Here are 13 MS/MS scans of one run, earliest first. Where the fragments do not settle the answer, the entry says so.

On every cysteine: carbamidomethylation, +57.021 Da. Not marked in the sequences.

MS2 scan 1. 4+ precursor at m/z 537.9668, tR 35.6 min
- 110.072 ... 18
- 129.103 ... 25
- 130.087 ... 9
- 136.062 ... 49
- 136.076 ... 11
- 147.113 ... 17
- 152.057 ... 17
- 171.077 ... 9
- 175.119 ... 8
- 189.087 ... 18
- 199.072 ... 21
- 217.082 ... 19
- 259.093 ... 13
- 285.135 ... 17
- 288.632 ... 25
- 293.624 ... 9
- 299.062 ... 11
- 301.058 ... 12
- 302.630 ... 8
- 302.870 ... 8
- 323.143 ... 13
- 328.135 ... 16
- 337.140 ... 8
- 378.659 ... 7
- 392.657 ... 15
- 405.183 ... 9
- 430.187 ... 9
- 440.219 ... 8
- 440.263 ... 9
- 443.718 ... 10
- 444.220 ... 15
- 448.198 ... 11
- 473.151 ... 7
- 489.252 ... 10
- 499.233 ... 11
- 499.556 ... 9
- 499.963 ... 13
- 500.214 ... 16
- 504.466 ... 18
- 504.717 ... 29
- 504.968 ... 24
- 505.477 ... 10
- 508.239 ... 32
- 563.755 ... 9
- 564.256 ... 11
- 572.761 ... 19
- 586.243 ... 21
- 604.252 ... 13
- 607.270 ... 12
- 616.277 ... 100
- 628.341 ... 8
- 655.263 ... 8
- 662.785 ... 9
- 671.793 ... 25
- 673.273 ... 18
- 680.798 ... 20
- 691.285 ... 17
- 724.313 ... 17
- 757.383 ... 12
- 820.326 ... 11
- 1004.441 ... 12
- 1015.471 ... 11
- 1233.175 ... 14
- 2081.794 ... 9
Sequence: HFYS(ph)SSESEEEEESHKK
Probability correct: 0.60
Other contenders: HFYSS(ph)SESEEEEESHKK 0.35
Localization is not certain.
Marked peaks, taking the likeliest candidate: 147.113: y1; 628.341: y5; 757.383: y6; 443.718: y7++; 1015.471: y8; 508.239: y8++; 572.761: y9++; 616.277: y10++; 680.798: y11++; 724.313: y12++; 285.135: b2; 448.198: b3; 129.103: y1-H2O; 130.087: y1-NH3; 499.233: y8-H2O++; 563.755: y9-H2O++; 607.270: y10-H2O++; 671.793: y11-H2O++; 430.187: b3-H2O; 604.252: b5-H3PO4; 302.630: b5-H3PO4++; 691.285: b6-H3PO4; 820.326: b7-H3PO4; 189.087: int(SE-CO); 199.072: int(SE-H2O); 217.082: int(SE); 259.093: int(EE); 110.072: Imm-H; 136.076: Imm-Y; 564.256: y9-H2O++ 13C

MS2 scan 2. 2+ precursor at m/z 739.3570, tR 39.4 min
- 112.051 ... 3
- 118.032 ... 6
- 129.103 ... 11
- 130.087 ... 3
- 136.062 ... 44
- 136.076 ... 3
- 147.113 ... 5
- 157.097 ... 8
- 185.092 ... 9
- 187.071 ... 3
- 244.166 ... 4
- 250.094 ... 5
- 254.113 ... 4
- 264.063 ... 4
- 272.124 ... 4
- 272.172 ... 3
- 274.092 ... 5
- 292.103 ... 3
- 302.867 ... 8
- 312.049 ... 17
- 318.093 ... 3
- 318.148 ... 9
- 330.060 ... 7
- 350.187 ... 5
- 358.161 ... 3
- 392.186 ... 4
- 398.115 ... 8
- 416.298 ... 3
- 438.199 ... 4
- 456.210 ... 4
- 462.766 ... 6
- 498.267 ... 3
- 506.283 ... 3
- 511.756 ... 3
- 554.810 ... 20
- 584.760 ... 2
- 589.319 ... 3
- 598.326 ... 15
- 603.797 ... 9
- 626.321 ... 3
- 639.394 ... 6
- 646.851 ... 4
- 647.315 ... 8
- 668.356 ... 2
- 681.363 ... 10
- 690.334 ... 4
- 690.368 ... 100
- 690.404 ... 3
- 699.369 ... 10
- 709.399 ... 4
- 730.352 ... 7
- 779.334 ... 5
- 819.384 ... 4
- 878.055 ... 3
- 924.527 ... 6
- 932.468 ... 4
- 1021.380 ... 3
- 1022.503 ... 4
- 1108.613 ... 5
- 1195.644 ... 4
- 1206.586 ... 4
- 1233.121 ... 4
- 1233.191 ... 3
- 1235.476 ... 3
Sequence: SPSPSPTSPGS(ph)LRK
Probability correct: 0.55
Other contenders: SPSPSPTS(ph)PGSLRK 0.35; SPSPSPT(ph)SPGSLRK 0.05
Localization is not certain.
Marked peaks, taking the likeliest candidate: 147.113: y1; 416.298: y3; 1022.503: y9; 511.756: y9++; 1206.586: y11; 603.797: y11++; 647.315: y12++; 185.092: b2; 272.124: b3; 456.210: b5; 129.103: y1-H2O; 130.087: y1-NH3; 639.394: y6-H3PO4; 924.527: y9-H3PO4; 462.766: y9-H3PO4++; 506.283: y10-H3PO4++; 1108.613: y11-H3PO4; 554.810: y11-H3PO4++; 1195.644: y12-H3PO4; 598.326: y12-H3PO4++; 646.851: y13-H3PO4++; 254.113: b3-H2O; 438.199: b5-H2O; 157.097: a2; 690.368: p-H3PO4++; 730.352: p-H2O++

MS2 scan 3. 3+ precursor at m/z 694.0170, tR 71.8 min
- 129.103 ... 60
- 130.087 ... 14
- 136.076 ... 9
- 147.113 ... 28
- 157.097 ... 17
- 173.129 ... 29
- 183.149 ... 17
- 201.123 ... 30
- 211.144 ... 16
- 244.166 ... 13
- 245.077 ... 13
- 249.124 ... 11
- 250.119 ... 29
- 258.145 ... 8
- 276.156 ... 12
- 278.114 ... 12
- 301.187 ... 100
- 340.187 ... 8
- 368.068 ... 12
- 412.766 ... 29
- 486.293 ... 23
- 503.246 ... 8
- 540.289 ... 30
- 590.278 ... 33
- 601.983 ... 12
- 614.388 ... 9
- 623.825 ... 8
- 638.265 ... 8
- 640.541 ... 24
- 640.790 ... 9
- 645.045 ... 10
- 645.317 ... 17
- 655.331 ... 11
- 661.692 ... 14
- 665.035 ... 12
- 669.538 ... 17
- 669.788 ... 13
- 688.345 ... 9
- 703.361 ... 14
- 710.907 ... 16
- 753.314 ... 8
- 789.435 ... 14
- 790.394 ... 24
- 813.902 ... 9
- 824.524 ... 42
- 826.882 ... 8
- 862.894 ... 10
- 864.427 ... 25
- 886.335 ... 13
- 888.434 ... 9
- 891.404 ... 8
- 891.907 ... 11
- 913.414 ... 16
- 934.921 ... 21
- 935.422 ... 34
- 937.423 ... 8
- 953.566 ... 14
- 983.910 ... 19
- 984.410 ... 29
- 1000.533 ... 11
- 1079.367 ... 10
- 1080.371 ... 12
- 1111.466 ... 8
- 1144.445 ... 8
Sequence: NYKSS(ph)PEIQEPIKPLEK
Probability correct: 0.70
Other contenders: NYKS(ph)SPEIQEPIKPLEK 0.25
Localization is not certain.
Marked peaks, taking the likeliest candidate: 147.113: y1; 276.156: y2; 486.293: y4; 614.388: y5; 824.524: y7; 412.766: y7++; 953.566: y8; 710.907: y12++; 278.114: b2; 886.335: b7; 129.103: y1-H2O; 130.087: y1-NH3; 258.145: y2-H2O; 250.119: a2; 688.345: p-NH3+++; 340.187: int(PEI); 136.076: Imm-Y

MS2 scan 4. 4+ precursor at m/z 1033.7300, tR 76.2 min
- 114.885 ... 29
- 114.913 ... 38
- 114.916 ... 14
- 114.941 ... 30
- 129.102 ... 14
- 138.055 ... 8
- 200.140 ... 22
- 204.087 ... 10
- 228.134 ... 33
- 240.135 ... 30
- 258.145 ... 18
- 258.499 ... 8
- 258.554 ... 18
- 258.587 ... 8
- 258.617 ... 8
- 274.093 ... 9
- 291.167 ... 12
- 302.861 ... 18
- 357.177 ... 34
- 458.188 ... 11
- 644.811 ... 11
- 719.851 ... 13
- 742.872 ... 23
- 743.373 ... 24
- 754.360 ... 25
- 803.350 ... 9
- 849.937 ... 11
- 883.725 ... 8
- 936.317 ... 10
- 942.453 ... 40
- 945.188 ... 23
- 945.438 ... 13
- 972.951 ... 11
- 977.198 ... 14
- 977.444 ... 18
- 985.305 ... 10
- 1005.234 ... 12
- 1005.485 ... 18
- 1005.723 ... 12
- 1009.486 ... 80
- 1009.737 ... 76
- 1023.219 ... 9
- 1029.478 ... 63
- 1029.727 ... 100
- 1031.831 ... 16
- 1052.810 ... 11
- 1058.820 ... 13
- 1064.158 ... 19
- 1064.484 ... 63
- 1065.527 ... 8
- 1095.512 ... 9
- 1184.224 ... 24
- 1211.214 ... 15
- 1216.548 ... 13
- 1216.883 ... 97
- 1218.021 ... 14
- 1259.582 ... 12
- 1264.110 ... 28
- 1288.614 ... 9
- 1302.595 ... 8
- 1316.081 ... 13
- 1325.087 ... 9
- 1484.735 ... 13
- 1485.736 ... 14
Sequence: NIEKPSGTDPAGRDS(ph)PIQSCQDLTPVSHSQSETQLGSK
Probability correct: 0.90
Other contenders: none
Marked peaks: 291.167: y3; 1288.614: y12; 644.811: y12++; 1484.735: y14; 742.872: y14++; 849.937: y16++; 1264.110: y23++; 1064.158: y29+++; 1216.548: y34+++; 228.134: b2; 357.177: b3; 942.453: b9; 719.851: b14++; 803.350: b15++; 129.102: y1-H2O; 258.145: y5-NH3++; 754.360: b15-H3PO4++; 1316.081: b24-NH3++; 200.140: a2; 1029.478: p-NH3++++; 458.188: int(PSGTD); 743.373: y14++ 13C; 1029.727: p-NH3++++ 13C; 1064.484: y29+++ 13C; 1485.736: y14 13C

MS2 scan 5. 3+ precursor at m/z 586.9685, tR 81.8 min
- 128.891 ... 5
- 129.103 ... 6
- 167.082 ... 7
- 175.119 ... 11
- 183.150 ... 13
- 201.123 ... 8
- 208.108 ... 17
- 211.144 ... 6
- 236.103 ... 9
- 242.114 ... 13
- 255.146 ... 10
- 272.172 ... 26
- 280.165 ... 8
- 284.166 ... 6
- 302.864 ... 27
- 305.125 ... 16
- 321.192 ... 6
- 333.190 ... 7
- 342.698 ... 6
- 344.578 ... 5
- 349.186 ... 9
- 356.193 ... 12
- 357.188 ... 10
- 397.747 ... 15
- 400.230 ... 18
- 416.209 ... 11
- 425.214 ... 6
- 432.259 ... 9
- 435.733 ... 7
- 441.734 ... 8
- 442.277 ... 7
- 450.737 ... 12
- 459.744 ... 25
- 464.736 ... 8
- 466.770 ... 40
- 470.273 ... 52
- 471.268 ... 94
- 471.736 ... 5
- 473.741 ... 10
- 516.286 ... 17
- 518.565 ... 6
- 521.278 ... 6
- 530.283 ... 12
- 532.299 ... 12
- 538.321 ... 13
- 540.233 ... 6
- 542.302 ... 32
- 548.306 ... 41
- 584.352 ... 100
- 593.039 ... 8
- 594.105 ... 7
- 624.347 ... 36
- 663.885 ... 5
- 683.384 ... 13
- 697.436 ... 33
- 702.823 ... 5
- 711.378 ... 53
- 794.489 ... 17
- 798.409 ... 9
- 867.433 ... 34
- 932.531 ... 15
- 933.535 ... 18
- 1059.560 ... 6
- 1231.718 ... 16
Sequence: RAELPGSSS(ph)PLLAQPR
Probability correct: 0.98
Other contenders: none
Marked peaks: 175.119: y1; 272.172: y2; 400.230: y3; 471.268: y4; 584.352: y5; 697.436: y6; 794.489: y7; 397.747: y7++; 357.188: b3; 470.273: b4; 284.166: b5++; 624.347: b6; 711.378: b7; 356.193: b7++; 798.409: b8; 255.146: y2-NH3; 432.259: y8-H3PO4++; 867.433: b9-H3PO4; 442.277: a4; 683.384: a7; 183.150: int(LP-CO); 211.144: int(LP); 242.114: int(PGS)

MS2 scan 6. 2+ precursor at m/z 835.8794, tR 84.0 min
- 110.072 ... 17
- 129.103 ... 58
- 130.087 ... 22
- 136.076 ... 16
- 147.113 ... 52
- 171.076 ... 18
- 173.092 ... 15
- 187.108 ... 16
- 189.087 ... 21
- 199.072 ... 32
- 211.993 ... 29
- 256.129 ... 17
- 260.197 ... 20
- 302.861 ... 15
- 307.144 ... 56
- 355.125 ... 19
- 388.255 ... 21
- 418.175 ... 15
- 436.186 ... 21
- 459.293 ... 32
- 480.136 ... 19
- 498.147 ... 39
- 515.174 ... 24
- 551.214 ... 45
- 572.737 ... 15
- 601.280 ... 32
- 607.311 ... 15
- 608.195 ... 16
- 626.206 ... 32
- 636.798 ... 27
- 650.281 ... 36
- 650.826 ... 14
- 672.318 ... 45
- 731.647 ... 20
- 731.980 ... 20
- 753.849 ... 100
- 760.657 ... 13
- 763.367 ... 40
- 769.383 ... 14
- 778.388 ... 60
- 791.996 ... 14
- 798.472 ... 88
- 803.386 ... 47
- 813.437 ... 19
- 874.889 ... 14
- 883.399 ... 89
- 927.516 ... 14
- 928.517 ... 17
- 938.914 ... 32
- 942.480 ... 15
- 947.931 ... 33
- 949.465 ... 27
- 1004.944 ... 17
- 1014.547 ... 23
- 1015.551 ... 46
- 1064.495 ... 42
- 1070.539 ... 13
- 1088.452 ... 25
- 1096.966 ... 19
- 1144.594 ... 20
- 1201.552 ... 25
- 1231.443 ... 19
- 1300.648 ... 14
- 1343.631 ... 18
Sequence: VSSSS(ph)ESEPELAQLK
Probability correct: 0.45
Other contenders: VSS(ph)SSESEPELAQLK 0.25; VSSS(ph)SESEPELAQLK 0.25
Localization is not certain.
Marked peaks, taking the likeliest candidate: 147.113: y1; 260.197: y2; 388.255: y3; 459.293: y4; 798.472: y7; 927.516: y8; 1014.547: y9; 187.108: b2; 129.103: y1-H2O; 130.087: y1-NH3; 256.129: b3-H2O

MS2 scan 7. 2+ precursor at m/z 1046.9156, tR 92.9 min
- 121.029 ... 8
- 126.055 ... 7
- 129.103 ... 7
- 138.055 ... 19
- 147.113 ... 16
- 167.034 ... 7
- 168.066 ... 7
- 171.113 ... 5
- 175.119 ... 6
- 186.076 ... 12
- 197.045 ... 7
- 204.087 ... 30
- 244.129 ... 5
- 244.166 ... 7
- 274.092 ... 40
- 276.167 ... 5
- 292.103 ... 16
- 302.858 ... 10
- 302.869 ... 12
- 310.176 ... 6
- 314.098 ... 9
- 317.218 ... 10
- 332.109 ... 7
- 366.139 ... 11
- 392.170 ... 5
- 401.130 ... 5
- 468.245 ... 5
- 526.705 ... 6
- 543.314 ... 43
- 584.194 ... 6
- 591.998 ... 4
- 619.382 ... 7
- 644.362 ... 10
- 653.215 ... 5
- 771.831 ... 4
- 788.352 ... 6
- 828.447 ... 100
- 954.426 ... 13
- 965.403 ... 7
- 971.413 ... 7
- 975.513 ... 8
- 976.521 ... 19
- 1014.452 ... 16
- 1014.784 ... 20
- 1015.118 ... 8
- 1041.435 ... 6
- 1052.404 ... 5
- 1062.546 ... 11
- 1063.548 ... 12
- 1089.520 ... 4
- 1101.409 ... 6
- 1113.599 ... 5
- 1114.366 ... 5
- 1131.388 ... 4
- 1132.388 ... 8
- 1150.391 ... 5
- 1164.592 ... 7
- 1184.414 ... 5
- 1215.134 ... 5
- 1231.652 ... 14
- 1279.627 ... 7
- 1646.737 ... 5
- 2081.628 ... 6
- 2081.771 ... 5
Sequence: DSES(ph)SNDDTSFPSTPEGIK
Probability correct: 0.50
Other contenders: DSESS(ph)NDDTSFPSTPEGIK 0.25; DSESSNDDT(ph)SFPSTPEGIK 0.20
Localization is not certain.
Marked peaks, taking the likeliest candidate: 147.113: y1; 317.218: y3; 543.314: y5; 644.362: y6; 828.447: y8; 975.513: y9; 1062.546: y10; 332.109: b3; 129.103: y1-H2O; 314.098: b3-H2O; 401.130: b4-H3PO4; 1063.548: y10 13C

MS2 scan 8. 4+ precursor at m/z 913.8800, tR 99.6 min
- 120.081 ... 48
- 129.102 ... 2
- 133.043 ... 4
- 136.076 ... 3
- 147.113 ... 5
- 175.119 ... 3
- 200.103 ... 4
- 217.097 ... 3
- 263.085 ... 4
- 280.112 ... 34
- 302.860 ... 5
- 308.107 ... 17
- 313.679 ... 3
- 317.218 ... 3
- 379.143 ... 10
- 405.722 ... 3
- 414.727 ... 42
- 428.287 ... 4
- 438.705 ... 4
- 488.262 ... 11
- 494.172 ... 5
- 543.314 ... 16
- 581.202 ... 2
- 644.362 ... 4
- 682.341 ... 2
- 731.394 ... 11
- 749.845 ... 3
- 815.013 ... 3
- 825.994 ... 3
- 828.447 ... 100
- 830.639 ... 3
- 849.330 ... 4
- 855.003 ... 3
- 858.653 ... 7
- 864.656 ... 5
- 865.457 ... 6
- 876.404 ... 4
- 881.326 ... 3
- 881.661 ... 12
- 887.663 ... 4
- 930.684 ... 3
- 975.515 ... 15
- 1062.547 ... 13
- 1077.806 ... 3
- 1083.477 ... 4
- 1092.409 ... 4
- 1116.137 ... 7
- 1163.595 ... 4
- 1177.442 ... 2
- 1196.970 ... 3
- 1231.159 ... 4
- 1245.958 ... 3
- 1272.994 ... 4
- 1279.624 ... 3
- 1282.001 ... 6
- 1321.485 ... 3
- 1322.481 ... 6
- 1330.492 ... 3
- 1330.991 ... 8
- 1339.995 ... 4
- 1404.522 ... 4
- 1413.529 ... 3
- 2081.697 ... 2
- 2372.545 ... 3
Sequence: CFADSLEQTNHEKDSES(ph)SNDDTSFPSTPEGIK
Probability correct: 0.25
Other contenders: CFADSLEQTNHEKDS(ph)ESSNDDTSFPSTPEGIK 0.25; CFADSLEQTNHEKDSESS(ph)NDDTSFPSTPEGIK 0.25; CFADSLEQT(ph)NHEKDSESSNDDTSFPSTPEGIK 0.10
Localization is not certain.
Marked peaks, taking the likeliest candidate: 147.113: y1; 317.218: y3; 543.314: y5; 644.362: y6; 731.394: y7; 828.447: y8; 414.727: y8++; 975.515: y9; 488.262: y9++; 1062.547: y10; 1163.595: y11; 308.107: b2; 379.143: b3; 494.172: b4; 581.202: b5; 830.639: b21+++; 129.102: y1-H2O; 313.679: y6-H2O++; 405.722: y8-H2O++; 1330.492: b23-H2O++; 1330.991: b23-NH3++; 1404.522: b24-NH3++; 133.043: a1; 280.112: a2; 120.081: Imm-F

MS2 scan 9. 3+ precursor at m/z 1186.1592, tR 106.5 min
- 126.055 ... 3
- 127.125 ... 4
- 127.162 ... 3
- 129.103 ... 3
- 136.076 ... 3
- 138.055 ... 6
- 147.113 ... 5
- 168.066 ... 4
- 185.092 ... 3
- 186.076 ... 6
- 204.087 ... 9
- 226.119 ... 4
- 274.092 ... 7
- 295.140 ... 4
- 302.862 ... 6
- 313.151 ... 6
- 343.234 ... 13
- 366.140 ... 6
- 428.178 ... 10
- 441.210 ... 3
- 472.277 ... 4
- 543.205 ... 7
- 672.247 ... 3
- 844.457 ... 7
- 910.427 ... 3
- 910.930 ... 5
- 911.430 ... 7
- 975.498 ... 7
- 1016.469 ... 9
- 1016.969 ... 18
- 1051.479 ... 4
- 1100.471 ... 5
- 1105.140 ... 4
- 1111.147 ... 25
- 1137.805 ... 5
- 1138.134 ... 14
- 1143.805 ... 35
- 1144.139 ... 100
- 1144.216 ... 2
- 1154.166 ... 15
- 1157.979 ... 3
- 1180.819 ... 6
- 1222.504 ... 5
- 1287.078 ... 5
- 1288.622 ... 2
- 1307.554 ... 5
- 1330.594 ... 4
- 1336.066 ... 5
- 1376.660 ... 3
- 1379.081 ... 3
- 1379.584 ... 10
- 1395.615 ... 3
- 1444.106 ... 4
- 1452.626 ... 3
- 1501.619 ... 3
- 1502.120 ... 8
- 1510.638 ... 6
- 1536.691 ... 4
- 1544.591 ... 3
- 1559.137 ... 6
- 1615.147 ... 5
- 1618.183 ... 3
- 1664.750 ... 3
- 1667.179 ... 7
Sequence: GAPSQDDESGGIEDS(ph)PDRGACSTPDMPQFEPVK
Probability correct: 0.75
Other contenders: GAPSQDDES(ph)GGIEDSPDRGACSTPDMPQFEPVK 0.15
Localization is not certain.
Marked peaks, taking the likeliest candidate: 147.113: y1; 343.234: y3; 472.277: y4; 844.457: y7; 975.498: y8; 1288.622: y11; 910.427: y16++; 1016.469: y18++; 1379.081: y25++; 226.119: b3; 313.151: b4; 441.210: b5; 129.103: y1-H2O; 295.140: b4-H2O; 910.930: y16++ 13C; 911.430: y16++ 13C2; 1016.969: y18++ 13C

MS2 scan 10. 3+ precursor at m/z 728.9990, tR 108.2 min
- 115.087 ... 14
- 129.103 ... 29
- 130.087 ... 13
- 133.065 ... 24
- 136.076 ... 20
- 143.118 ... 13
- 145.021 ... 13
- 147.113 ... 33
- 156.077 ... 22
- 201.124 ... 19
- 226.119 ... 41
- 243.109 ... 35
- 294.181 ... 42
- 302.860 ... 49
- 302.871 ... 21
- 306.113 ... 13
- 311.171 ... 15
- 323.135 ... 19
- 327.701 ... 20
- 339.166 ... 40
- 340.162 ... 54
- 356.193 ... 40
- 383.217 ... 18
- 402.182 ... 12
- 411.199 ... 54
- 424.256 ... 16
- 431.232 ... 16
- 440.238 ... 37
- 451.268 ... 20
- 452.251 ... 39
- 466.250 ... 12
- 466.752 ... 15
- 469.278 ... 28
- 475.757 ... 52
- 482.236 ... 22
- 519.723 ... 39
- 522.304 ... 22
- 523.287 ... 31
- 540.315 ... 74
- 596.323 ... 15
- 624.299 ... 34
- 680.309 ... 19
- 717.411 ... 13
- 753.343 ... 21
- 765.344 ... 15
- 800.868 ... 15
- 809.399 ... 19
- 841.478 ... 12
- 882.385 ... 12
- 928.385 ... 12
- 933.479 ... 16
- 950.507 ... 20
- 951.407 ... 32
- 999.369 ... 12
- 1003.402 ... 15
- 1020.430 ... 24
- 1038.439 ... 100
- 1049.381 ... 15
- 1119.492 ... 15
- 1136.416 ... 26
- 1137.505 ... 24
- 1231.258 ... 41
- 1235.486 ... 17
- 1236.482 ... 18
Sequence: QNLLAPQNAVSS(ph)EETNDFK
Probability correct: 0.99
Other contenders: none
Marked peaks: 147.113: y1; 294.181: y2; 624.299: y5; 753.343: y6; 882.385: y7; 1049.381: y8; 1136.416: y9; 1235.486: y10; 243.109: b2; 356.193: b3; 469.278: b4; 540.315: b5; 950.507: b9; 129.103: y1-H2O; 130.087: y1-NH3; 951.407: y8-H3PO4; 1038.439: y9-H3PO4; 519.723: y9-H3PO4++; 1137.505: y10-H3PO4; 339.166: b3-NH3; 451.268: b4-H2O; 452.251: b4-NH3; 522.304: b5-H2O; 523.287: b5-NH3; 933.479: b9-NH3; 226.119: int(PQ); 340.162: int(PQN); 411.199: int(APQN); 1236.482: y10 13C

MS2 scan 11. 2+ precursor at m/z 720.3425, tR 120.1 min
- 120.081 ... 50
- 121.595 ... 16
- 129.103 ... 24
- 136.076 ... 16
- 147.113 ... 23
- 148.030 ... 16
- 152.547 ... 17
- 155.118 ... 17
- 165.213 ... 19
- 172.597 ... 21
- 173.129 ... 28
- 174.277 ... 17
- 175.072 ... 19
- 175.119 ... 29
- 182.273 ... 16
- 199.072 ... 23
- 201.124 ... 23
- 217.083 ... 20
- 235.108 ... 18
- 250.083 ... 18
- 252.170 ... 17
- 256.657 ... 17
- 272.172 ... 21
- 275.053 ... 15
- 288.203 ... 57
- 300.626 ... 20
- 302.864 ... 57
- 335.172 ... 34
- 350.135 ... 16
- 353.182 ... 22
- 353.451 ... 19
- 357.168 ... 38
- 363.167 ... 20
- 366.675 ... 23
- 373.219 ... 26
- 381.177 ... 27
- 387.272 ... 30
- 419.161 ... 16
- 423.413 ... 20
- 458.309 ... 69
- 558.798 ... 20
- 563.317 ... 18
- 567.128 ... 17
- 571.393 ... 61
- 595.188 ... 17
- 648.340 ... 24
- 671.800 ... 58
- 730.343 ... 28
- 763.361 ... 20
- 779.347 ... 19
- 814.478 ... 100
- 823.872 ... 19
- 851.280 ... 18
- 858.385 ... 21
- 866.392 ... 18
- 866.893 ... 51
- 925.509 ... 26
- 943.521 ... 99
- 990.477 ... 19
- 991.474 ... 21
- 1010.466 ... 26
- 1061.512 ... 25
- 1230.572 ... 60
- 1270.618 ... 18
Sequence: ESS(ph)IENEIAVLR
Probability correct: 0.95
Other contenders: none
Marked peaks: 175.119: y1; 288.203: y2; 387.272: y3; 458.309: y4; 571.393: y5; 814.478: y7; 943.521: y8; 217.083: b2; 925.509: y8-H2O; 563.317: y10-H3PO4++; 199.072: b2-H2O; 851.280: b7-H2O

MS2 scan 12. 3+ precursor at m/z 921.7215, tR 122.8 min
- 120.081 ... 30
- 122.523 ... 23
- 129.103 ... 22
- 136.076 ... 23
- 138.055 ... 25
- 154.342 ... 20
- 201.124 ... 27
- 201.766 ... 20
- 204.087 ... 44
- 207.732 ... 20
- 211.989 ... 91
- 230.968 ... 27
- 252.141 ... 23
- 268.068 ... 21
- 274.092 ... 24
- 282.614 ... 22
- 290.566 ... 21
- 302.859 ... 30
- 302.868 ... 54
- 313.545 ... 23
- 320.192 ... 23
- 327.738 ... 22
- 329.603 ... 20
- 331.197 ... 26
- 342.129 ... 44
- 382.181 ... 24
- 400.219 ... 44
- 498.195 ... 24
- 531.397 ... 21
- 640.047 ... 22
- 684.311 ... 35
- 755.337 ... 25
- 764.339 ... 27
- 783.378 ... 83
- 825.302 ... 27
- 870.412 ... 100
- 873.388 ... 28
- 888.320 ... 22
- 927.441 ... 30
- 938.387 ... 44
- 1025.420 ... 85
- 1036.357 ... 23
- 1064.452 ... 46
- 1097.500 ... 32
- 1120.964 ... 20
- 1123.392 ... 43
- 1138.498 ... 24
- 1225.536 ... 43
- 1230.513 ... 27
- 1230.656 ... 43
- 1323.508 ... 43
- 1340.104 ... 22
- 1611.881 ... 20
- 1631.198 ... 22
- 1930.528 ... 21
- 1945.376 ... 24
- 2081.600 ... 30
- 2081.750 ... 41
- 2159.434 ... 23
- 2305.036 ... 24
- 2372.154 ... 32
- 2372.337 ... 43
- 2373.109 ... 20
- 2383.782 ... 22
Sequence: DRWPEVSPEDTQSLSLS(ph)EES(ph)PSK
Probability correct: 0.90
Other contenders: none
Marked peaks: 331.197: y3; 498.195: y4; 1036.357: y8; 1123.392: y9; 1323.508: y11; 684.311: b5; 783.378: b6; 870.412: b7; 764.339: b13++; 129.103: y1-H2O; 400.219: y4-H3PO4; 825.302: y7-H3PO4; 938.387: y8-H3PO4; 1025.420: y9-H3PO4; 1138.498: y10-H3PO4; 1225.536: y11-H3PO4; 755.337: b13-H2O++; 342.129: int(PED)

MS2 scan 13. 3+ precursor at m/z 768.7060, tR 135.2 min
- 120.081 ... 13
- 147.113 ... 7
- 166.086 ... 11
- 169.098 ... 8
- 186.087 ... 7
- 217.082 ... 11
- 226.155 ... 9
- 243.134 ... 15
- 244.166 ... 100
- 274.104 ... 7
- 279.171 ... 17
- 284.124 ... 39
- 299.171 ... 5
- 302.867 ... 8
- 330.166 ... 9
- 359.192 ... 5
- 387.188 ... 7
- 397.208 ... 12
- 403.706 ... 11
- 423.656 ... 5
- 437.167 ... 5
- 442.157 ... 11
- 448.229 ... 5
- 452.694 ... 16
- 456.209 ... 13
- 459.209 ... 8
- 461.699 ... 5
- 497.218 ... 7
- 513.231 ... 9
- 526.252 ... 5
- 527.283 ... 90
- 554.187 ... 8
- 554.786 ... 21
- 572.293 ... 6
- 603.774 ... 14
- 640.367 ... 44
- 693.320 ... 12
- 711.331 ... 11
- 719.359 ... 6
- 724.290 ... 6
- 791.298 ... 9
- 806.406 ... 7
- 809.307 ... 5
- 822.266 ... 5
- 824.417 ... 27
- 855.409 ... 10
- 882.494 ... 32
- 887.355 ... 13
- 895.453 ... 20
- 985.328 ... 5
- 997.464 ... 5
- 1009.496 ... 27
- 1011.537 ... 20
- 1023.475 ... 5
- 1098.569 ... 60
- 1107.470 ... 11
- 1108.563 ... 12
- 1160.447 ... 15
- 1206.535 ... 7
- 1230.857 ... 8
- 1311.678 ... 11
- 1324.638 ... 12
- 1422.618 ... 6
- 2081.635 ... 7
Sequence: LS(ph)SGEGPTLANVSELELPADPK
Probability correct: 0.55
Other contenders: LSS(ph)GEGPTLANVSELELPADPK 0.45
Localization is not certain.
Marked peaks, taking the likeliest candidate: 147.113: y1; 244.166: y2; 359.192: y3; 527.283: y5; 640.367: y6; 882.494: y8; 1011.537: y9; 1098.569: y10; 1311.678: y12; 554.187: b5; 809.307: b8; 1107.470: b11; 1206.535: b12; 1422.618: b14; 226.155: y2-H2O; 456.209: b5-H3PO4; 513.231: b6-H3PO4; 711.331: b8-H3PO4; 791.298: b8-H2O; 824.417: b9-H3PO4; 895.453: b10-H3PO4; 1009.496: b11-H3PO4; 1108.563: b12-H3PO4; 1324.638: b14-H3PO4; 169.098: int(PA); 186.087: int(AN); 217.082: int(SE); 243.134: int(EL); 274.104: int(SGE); 284.124: int(EGP); 299.171: int(LAN); 330.166: int(SEL); 397.208: int(LPAD); 459.209: int(SELE)

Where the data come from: Organism: Homo sapiens. Experimental condition: material: brain tissue, entorhinal cortex; clinical group: Alzheimer's disease (Braak stage III-IV); extract: Fe(III)-IMAC phosphopeptide enrichment. The enzyme used for digestion was trypsin. Peptides were fragmented with HCD and the spectra were recorded on Q Exactive HF.